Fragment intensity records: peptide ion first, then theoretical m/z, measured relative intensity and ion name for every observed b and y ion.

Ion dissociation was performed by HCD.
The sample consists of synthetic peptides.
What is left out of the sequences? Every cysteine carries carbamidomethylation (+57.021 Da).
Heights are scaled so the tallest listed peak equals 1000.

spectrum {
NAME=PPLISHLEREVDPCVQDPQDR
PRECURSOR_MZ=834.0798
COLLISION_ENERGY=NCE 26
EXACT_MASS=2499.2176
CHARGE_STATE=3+
m/z (Th)|Intensity|annotation
175.119|98|y1
308.197|66|b3
421.281|44|b4
515.257|549|y4
557.751|66|y9(2+)
586.825|47|b10(2+)
693.872|1000|b12(2+)
935.978|51|b16(2+)
993.491|511|b17(2+)
996.963|65|y16(2+)
1040.479|135|y17(2+)
1097.021|108|y18(2+)
1114.495|457|y9
1163.560|41|b20(2+)
1202.090|99|y20(2+)
1386.738|49|b12
}

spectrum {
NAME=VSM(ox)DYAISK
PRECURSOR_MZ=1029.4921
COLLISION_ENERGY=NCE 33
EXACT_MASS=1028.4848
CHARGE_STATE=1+
m/z (Th)|Intensity|annotation
147.113|206|y1
187.108|59|b2
234.145|700|y2
334.143|115|b3
347.229|740|y3
418.266|1000|y4
449.170|736|b4
581.329|852|y5
612.233|408|b5
683.271|995|b6
696.356|272|y6
796.355|171|b7
843.392|131|y7
930.424|153|y8
}

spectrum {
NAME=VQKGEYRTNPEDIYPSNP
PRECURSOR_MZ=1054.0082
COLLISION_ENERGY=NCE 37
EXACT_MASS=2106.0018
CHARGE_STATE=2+
m/z (Th)|Intensity|annotation
116.071|178|y1
228.134|268|b2
230.114|244|y2
317.146|186|y3
414.198|523|y4
538.778|77|b9(2+)
577.262|130|y5
709.339|539|b12(2+)
765.881|94|b13(2+)
861.458|134|b7
1076.548|251|b9
1302.644|95|b11
1417.671|1000|b12
1530.755|106|b13
1693.818|202|b14
}

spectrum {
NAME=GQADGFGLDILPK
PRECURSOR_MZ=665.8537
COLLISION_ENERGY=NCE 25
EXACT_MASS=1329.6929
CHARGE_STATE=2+
m/z (Th)|Intensity|annotation
147.113|43|y1
186.087|903|b2
244.166|703|y2
257.124|279|b3
357.250|218|y3
372.151|119|b4
429.173|54|b5
470.334|88|y4
480.282|9|y9(2+)
537.795|12|y10(2+)
573.314|75|y11(2+)
576.241|120|b6
585.361|145|y5
633.263|29|b7
637.343|27|y12(2+)
698.445|88|y6
746.347|35|b8
755.466|735|y7
861.374|32|b9
902.535|192|y8
959.556|490|y9
974.458|80|b10
1074.583|605|y10
1087.542|151|b11
1145.620|1000|y11
}

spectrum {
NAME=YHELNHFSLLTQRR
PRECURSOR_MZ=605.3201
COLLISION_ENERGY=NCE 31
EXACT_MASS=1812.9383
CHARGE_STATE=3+
m/z (Th)|Intensity|annotation
175.119|132|y1
301.130|396|b2
430.172|118|b3
471.217|112|b7(2+)
579.331|41|y9(2+)
636.352|187|y10(2+)
692.894|325|y11(2+)
757.415|1000|y12(2+)
825.945|34|y13(2+)
941.426|23|b7
}

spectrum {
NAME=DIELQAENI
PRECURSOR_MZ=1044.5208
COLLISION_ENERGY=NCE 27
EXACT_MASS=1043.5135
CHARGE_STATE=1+
m/z (Th)|Intensity|annotation
229.118|281|b2
246.145|44|y2
358.161|1000|b3
446.225|41|y4
471.245|431|b4
574.283|138|y5
599.304|237|b5
670.341|535|b6
687.367|42|y6
799.383|215|b7
913.426|32|b8
}

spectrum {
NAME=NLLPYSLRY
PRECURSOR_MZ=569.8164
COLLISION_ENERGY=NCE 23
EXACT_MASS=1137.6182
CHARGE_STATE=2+
m/z (Th)|Intensity|annotation
182.081|17|y1
228.134|259|b2
338.182|3|y2
341.218|379|b3
399.711|92|y6(2+)
438.271|3|b4
451.266|3|y3
456.253|117|y7(2+)
479.279|10|b8(2+)
538.298|12|y4
701.362|17|y5
798.414|1000|y6
911.499|170|y7
}

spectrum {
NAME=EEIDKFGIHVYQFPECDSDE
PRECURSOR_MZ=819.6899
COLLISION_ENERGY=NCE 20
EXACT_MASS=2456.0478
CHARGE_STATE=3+
m/z (Th)|Intensity|annotation
148.060|426|y1
259.092|104|b2
263.087|523|y2
350.119|185|y3
372.177|28|b3
465.146|139|y4
487.203|22|b4
535.269|27|b9(2+)
584.803|42|b10(2+)
615.298|9|b5
625.177|227|y5
666.335|66|b11(2+)
730.364|373|b12(2+)
754.220|32|y6
762.367|22|b6
803.899|1000|b13(2+)
851.272|709|y7
852.425|71|b14(2+)
916.946|470|b15(2+)
932.472|33|b8
996.962|199|b16(2+)
1043.447|17|y17(2+)
1054.475|251|b17(2+)
1069.531|20|b9
1097.991|222|b18(2+)
1099.989|33|y18(2+)
1126.399|12|y9
1155.505|295|b19(2+)
1168.600|25|b10
1289.463|6|y10
1331.663|14|b11
1459.722|10|b12
1606.790|24|b13
}

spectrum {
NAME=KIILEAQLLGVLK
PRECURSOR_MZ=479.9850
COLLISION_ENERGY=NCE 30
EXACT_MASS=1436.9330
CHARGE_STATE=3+
m/z (Th)|Intensity|annotation
147.113|239|y1
242.186|128|b2
260.197|402|y2
265.189|90|y5(2+)
299.202|60|b5(2+)
321.731|22|y6(2+)
334.721|80|b6(2+)
355.270|326|b3
359.265|94|y3
385.760|16|y7(2+)
398.750|19|b7(2+)
416.287|991|y4
455.292|22|b8(2+)
468.354|386|b4
529.371|1000|y5
540.345|14|b10(2+)
597.397|665|b5
642.455|919|y6
668.434|390|b6
770.513|142|y7
796.493|569|b7
841.551|98|y8
909.577|202|b8
970.593|25|y9
1079.682|16|b10
}

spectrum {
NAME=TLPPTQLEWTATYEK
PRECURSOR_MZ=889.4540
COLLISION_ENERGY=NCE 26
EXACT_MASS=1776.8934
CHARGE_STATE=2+
m/z (Th)|Intensity|annotation
147.113|9|y1
215.139|30|b2
276.155|3|y2
312.192|4|b3
439.219|3|y3
540.266|3|y4
611.304|4|y5
712.351|10|y6
733.862|15|y12(2+)
782.388|1000|y13(2+)
838.930|3|y14(2+)
898.430|8|y7
1027.473|9|y8
1140.557|11|y9
1268.616|3|y10
1369.663|3|y11
1466.716|19|y12
1563.769|23|y13
}